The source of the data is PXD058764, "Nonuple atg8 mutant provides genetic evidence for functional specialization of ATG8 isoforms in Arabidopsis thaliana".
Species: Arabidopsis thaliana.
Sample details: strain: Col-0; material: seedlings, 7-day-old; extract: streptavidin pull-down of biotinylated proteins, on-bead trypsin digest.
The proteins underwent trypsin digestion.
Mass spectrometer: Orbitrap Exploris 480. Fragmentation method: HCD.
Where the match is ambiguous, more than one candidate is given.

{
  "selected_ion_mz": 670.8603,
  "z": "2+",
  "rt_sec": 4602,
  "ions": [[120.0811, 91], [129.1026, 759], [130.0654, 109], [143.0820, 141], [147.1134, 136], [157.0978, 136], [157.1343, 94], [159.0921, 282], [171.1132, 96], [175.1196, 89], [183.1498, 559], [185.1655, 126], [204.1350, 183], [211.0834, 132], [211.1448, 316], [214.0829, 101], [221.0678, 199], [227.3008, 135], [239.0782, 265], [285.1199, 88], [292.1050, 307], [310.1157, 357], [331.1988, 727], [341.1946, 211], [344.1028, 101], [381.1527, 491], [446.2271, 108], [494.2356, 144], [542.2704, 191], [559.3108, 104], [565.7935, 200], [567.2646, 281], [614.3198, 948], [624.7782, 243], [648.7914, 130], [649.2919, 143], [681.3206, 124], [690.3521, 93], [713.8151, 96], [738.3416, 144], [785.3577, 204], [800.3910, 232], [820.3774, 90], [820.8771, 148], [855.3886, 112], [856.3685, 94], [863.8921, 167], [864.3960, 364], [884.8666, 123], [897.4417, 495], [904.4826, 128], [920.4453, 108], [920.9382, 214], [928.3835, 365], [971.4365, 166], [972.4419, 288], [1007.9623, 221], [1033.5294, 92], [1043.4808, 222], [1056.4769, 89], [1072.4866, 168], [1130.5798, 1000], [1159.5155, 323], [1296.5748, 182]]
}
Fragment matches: y1-H2O = 129.1026, y1 = 147.1134, a2 = 183.1498, b2 = 211.1448, y3 = 331.1988, y4 = 446.2271, y5 = 559.3108, y10 2+ = 565.7935, y11 2+ = 614.3198, y6 = 690.3521, y8 = 904.4826, y9 = 1033.5294, y10 = 1130.5798
Suggested sequence: LPPETIMLDPSK
Match confidence: 99%
Elemental formula: C60H101N13O19S
Theoretical neutral mass: 1339.7057 Da
Error: +0.2 ppm
Explained intensity: 35%
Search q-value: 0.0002